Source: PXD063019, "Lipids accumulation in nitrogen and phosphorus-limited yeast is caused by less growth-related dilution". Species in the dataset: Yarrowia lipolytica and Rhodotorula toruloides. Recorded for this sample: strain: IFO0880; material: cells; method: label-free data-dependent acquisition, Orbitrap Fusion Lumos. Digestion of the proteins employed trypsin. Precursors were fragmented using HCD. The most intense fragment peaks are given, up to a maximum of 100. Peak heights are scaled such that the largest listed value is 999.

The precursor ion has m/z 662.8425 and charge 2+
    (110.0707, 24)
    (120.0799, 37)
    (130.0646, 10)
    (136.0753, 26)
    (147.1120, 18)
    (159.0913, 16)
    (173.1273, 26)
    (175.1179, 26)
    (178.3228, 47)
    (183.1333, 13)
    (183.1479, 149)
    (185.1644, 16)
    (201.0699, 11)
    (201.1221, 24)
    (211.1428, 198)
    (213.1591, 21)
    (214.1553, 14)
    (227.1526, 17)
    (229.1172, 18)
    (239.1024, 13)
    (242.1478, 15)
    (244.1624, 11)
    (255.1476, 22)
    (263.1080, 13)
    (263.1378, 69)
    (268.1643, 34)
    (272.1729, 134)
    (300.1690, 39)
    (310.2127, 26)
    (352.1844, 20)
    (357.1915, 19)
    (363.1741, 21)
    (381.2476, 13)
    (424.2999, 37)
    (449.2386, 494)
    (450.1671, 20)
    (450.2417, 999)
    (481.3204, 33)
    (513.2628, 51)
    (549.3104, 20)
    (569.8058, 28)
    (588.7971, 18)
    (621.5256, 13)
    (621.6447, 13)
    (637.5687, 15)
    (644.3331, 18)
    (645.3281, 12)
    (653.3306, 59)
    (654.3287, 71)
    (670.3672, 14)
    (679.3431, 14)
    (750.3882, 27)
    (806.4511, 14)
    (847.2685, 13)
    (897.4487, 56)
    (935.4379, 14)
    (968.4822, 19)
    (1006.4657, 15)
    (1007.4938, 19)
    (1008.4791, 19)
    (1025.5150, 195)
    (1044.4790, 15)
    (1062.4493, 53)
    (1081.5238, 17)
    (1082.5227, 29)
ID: WLGAFANDFRK (0.99)
Chemical formula: C63H89N17O15
Intensity explained: 35%
Bonds covered: 7 of 10
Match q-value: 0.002
Order not shown by the fragments: N7-R10
What each peak is: 147.1120 -> y1, 679.3431 -> y5, 750.3882 -> y6, 897.4487 -> y7, 449.2386 -> y7++, 968.4822 -> y8, 1025.5150 -> y9, 513.2628 -> y9++, 569.8058 -> y10++, 300.1690 -> b2, 357.1915 -> b3, 1007.4938 -> y9-H2O, 1008.4791 -> y9-NH3, 272.1729 -> a2, 654.3287 -> prec-NH3++, 242.1478 -> internal-LGA, 120.0799 -> immonium F, 159.0913 -> immonium W